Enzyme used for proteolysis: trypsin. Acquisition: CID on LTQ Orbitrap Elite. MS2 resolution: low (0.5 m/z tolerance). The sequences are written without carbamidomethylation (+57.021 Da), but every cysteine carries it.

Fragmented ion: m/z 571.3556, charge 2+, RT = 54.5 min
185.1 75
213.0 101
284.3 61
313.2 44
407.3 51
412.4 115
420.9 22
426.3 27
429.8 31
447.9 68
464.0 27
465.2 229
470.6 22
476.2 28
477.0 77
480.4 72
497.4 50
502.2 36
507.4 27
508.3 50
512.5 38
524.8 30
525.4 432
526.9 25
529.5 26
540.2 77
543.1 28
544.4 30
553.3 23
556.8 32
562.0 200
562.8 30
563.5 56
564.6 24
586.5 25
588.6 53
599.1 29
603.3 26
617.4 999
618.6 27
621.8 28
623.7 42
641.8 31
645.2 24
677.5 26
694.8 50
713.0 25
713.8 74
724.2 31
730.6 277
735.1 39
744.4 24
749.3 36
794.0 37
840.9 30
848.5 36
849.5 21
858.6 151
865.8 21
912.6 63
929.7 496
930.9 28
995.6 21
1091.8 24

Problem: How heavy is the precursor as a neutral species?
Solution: Mass (neutral) 1140.697 Da, computed as (m/z − 1.00728) × 2.

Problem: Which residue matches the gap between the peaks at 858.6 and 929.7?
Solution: Measured gap 71.1 versus residue mass 71.0: a match to alanine (A).

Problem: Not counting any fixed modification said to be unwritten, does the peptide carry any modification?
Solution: Yes, specifically oxidation on M9.

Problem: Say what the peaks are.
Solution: 407.3 -> y3 +LM(ox)K; 617.4 -> y5 +PI; 730.6 -> y6 +I; 858.6 -> y7 +Q; 929.7 -> y8 +A; 465.2 -> y8++; 213.0 -> b2 +VL; 284.3 -> b3 +A; 412.4 -> b4 +Q; 525.4 -> b5 +I; 995.6 -> b9; 912.6 -> y8-NH3; 507.4 -> b5-H2O; 508.3 -> b5-NH3; 185.1 -> a2; 562.0 -> precursor-H2O++; 618.6 -> y5 13C

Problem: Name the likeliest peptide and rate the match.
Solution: VLAQIPILM(ox)K [very high, 99%]

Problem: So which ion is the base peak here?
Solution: Ion y5 is the peak at m/z 617.4: the last 5 residues (PILMK), charge 1+.